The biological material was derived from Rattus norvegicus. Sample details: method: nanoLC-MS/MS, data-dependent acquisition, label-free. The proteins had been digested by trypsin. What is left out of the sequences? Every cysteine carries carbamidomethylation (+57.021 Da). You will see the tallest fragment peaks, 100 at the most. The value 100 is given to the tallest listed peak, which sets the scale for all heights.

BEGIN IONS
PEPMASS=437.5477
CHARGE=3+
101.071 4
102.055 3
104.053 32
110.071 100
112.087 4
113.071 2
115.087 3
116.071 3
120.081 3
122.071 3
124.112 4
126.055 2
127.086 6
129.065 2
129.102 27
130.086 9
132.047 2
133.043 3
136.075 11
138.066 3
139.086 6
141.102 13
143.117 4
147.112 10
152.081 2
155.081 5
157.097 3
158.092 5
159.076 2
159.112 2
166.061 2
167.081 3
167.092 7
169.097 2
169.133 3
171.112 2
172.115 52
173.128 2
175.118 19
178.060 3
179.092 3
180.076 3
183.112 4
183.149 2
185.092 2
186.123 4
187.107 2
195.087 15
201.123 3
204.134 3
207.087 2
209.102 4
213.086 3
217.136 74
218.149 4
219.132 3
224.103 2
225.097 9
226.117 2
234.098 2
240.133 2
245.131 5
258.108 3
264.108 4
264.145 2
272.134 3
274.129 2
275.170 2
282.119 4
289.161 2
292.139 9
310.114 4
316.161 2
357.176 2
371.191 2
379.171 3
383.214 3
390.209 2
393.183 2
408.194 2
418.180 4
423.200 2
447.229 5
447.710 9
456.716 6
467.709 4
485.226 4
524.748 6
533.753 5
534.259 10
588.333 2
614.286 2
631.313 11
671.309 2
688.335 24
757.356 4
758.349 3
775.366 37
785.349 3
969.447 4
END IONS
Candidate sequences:
1. MLPGHSGPSGTNR | very high
Formula: C53H87N19O18S
Error: +1.2 ppm
Measured neutral mass: 1309.621 Da
Residues whose order the peaks leave open: M1-L2
Interpreted peaks: immonium M 104.053 | immonium H 110.071 | immonium R-NH3 112.087 | int PG-CO 127.086 | int PG 155.081 | int PS-CO 157.097 | y1-NH3 158.092 | int GT 159.076 | int PS-H2O 167.081 | int GH-CO 167.092 | y1 175.118 | int PS 185.092 | int GH 195.087 | int HS-H2O 207.087 | a2 217.136 | int HS 225.097 | b2 245.131 | int GHS-H2O 264.108 | y2-NH3 272.134 | int GHS 282.119 | y2 289.161 | int PGH 292.139 | y6²⁺ 316.161 | int PGHS 379.171 | y3 390.209 | y4 447.229 | y9-H2O²⁺ 447.710 | y9²⁺ 456.716 | y10²⁺ 485.226 | y11-H2O²⁺ 524.748 | y11²⁺ 533.753 | y5 534.259 | y6-NH3 614.286 | y6 631.313 | y7-NH3 671.309 | y7 688.335 | y8-H2O 757.356 | y8 775.366 | y10 969.447